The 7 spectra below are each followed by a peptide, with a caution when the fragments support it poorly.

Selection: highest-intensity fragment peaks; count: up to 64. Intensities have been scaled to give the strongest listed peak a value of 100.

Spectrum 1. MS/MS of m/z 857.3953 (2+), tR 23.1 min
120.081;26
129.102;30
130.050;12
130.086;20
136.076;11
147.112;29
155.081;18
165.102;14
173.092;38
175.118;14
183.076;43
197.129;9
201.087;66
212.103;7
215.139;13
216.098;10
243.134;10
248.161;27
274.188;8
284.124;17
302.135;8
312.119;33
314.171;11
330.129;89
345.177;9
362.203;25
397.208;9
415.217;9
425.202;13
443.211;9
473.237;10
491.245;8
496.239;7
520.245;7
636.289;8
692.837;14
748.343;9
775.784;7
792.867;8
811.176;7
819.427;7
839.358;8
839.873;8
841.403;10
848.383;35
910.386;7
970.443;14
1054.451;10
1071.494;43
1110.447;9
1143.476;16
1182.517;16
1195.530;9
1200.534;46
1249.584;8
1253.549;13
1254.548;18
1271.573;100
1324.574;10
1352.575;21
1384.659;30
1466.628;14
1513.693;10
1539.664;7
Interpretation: EAEIAETENTLENTK with a sodium ion in place of a proton (+21.982 Da) (unlocalised)
Match confidence: strong
Peak labels: 129.102 is y1-H2O, 130.086 is y1-NH3, 147.112 is y1, 173.092 is a2, 183.076 is b2-H2O, 197.129 is internal TL-H2O, 201.087 is b2, 215.139 is internal TL, 216.098 is internal NT, 243.134 is internal EI, 248.161 is y2, 302.135 is a3, 312.119 is b3-H2O, 314.171 is internal AEI, 330.129 is b3, 345.177 is y3-NH3, 362.203 is y3, 415.217 is a4, 425.202 is b4-H2O, 443.211 is b4, 473.237 is y4-H2O, 491.245 is y4, 496.239 is b5-H2O, 636.289 is y11^2, 692.837 is y12^2, 748.343 is y13-H2O^2, 792.867 is y14^2, 819.427 is y7, 848.383 is precursor-H2O^2, 970.443 is y8, 1054.451 is y9-NH3, 1071.494 is y9, 1110.447 is b10, 1182.517 is y10-H2O, 1200.534 is y10, 1253.549 is y11-H2O, 1254.548 is y11-NH3, 1271.573 is y11, 1352.575 is b12, 1384.659 is y12, 1466.628 is b13, 1513.693 is y13

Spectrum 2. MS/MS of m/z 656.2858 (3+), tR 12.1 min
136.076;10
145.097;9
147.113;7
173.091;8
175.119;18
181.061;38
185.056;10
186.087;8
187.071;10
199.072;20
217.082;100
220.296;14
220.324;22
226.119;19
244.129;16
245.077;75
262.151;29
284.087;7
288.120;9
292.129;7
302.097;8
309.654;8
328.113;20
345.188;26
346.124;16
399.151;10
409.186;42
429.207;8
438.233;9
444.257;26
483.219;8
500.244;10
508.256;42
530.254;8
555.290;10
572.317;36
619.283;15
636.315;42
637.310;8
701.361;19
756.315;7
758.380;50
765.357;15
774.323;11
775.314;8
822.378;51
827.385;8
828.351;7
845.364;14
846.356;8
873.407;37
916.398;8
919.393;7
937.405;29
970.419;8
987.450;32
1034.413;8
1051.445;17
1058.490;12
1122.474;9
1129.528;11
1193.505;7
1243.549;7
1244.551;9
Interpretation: DETADKNAANN(deam)GEQVM(ox)SR
Match confidence: very strong
Peak labels: 145.097 is internal TA-CO, 173.091 is internal TA, 175.119 is y1, 186.087 is internal NA, 187.071 is internal AD, 217.082 is a2, 244.129 is internal DK, 245.077 is b2, 262.151 is y2, 284.087 is internal N(deam)GE-H2O, 288.120 is internal TAD, 302.097 is internal N(deam)GE, 309.654 is y5-H2O^2, 328.113 is b3-H2O, 345.188 is y3-CH4SO, 346.124 is b3, 399.151 is b4-H2O, 409.186 is y3, 429.207 is internal ADKN, 444.257 is y4-CH4SO, 508.256 is y4, 572.317 is y5-CH4SO, 619.283 is y5-NH3, 636.315 is y5, 701.361 is y6-CH4SO, 756.315 is b7-H2O, 758.380 is y7-CH4SO, 765.357 is y6, 774.323 is b7, 822.378 is y7, 845.364 is b8, 873.407 is y8-CH4SO, 916.398 is b9, 919.393 is y8-H2O, 937.405 is y8, 987.450 is y9-CH4SO, 1034.413 is y9-NH3, 1051.445 is y9, 1058.490 is y10-CH4SO, 1122.474 is y10, 1129.528 is y11-CH4SO

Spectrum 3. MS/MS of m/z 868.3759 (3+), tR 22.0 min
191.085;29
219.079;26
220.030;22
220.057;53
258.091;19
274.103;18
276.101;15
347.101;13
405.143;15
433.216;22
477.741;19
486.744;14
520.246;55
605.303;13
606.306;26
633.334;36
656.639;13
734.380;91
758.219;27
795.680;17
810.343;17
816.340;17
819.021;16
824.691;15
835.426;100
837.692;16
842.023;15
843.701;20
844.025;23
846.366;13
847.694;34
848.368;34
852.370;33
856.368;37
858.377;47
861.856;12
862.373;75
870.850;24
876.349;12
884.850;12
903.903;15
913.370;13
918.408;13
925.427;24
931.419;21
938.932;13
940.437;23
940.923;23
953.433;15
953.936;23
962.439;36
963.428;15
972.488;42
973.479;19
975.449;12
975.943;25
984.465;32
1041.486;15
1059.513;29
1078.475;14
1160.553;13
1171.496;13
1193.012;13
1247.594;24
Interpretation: no confident match

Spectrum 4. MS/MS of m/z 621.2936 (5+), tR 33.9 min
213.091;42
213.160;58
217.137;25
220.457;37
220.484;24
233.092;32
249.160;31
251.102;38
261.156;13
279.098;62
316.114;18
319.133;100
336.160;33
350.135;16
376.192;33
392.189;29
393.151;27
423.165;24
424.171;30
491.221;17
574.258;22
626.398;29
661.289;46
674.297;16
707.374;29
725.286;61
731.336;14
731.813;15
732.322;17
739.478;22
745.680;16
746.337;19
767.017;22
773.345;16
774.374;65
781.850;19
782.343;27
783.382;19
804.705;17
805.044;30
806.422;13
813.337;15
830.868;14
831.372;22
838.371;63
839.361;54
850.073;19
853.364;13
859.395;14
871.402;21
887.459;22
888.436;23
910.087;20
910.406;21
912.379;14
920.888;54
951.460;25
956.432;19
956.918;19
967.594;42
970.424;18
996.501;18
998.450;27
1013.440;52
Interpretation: VLYDAEISQIHQSVTDTNVILSM(ox)DNSR and a calcium ion in place of two protons (+37.947 Da), position not fixed by the fragments
Match confidence: weak
Peak labels: 213.160 is b2, 376.192 is y3, 491.221 is y4, 574.258 is y5-CH4SO, 661.289 is y6-CH4SO, 725.286 is y6, 767.017 is y20^3, 774.374 is y7-CH4SO, 804.705 is y21^3, 805.044 is y21^3+i, 838.371 is y7, 853.364 is y15^2, 871.402 is y23^3, 887.459 is y8-CH4SO, 910.406 is b16-H2O^2, 951.460 is y8

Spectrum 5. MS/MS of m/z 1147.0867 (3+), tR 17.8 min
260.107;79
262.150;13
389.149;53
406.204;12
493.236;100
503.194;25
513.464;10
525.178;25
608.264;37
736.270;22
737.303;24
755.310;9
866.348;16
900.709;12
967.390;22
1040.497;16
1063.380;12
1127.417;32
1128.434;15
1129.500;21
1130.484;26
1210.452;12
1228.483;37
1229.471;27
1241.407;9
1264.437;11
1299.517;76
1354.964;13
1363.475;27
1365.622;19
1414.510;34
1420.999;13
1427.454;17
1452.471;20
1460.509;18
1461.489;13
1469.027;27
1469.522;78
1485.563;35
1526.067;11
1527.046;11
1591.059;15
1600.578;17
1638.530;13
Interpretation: C(cam)VENPNPTC(cam)NENNGGC(cam)DADATC(cam)TEEDSGSSR with a sodium ion in place of a proton (+21.982 Da) (unlocalised)
Match confidence: strong
Peak labels: 260.107 is b2, 262.150 is y2, 389.149 is b3, 406.204 is y4, 493.236 is y5, 503.194 is b4, 608.264 is y6, 737.303 is y7, 866.348 is y8, 967.390 is y9, 1127.417 is y10, 1210.452 is y11-H2O, 1228.483 is y11, 1264.437 is y23^2, 1299.517 is y12, 1354.964 is y25-NH3^2, 1363.475 is y25^2, 1460.509 is y27-NH3^2, 1469.027 is y27^2, 1469.522 is y27^2+i, 1485.563 is y14, 1526.067 is y28^2, 1600.578 is y15

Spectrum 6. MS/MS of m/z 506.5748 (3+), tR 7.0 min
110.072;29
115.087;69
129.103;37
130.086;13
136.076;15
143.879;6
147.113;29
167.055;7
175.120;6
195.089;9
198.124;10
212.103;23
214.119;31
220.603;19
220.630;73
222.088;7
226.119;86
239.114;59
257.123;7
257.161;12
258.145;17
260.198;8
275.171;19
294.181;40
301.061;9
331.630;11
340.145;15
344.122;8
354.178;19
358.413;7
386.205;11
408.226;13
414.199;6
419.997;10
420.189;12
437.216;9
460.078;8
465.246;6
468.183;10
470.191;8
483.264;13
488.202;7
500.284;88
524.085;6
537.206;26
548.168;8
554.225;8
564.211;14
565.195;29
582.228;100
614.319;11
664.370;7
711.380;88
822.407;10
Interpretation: THNN(deam)NPQPNPQQK
Match confidence: weak
Also possible: THN(deam)NNPQPNPQQK (weak)
The doubt is over which residue is modified.
Peak labels (first sequence): 110.072 is imm H, 129.103 is y1-H2O, 130.086 is y1-NH3, 147.113 is y1, 198.124 is internal PQ-CO, 212.103 is internal NP, 226.119 is internal PQ, 239.114 is b2, 257.123 is internal QQ, 257.161 is y2-H2O, 258.145 is y2-NH3, 275.171 is y2, 331.630 is b6-NH3^2, 340.145 is b6^2, 344.122 is internal NN(deam)N, 354.178 is internal PQQ, 386.205 is y3-NH3, 437.216 is internal NPQP, 468.183 is b4, 500.284 is y4, 564.211 is b5-H2O, 565.195 is b5-NH3, 582.228 is b5, 711.380 is y6, 822.407 is y7-NH3

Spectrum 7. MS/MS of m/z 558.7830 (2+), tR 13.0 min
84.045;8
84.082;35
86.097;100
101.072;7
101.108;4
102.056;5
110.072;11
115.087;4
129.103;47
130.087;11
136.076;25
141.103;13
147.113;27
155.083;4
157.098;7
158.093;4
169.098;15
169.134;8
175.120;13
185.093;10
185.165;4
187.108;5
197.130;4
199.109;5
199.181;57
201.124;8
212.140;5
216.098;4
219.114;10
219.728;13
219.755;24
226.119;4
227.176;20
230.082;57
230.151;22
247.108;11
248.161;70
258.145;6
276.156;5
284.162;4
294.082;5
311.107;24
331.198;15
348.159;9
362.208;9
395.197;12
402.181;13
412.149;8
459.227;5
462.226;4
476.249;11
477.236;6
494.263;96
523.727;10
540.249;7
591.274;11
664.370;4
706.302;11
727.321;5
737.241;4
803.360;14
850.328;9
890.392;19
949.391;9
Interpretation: IISPDN(deam)NNTK
Match confidence: moderate
Also possible: IISPDNNN(deam)TK (very weak); IISPDNN(deam)NTK (very weak)
The doubt is over which residue is modified.
Peak labels (first sequence): 84.082 is imm K-NH3, 86.097 is imm L/I, 101.108 is imm K, 129.103 is y1-H2O, 130.087 is y1-NH3, 147.113 is y1, 199.181 is a2, 227.176 is b2, 230.151 is y2-H2O, 248.161 is y2, 362.208 is y3, 402.181 is y7^2, 459.227 is y4-NH3, 476.249 is y4, 591.274 is y5, 706.302 is y6, 803.360 is y7, 890.392 is y8

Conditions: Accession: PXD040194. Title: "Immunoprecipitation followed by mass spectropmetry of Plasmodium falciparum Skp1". Origin (species): Plasmodium falciparum 3D7. Saponin-isolated asexual parasites lysed in NP-40 buffer; GFP-Trap immunoprecipitation; SDS elution, short-stacked SDS-PAGE band, in-gel trypsin digestion; LC-MS/MS on Q Exactive HF with HCD fragmentation; Proteome Discoverer/Sequest HT results. Cleavage enzyme: trypsin. Acquisition: HCD on Q Exactive HF.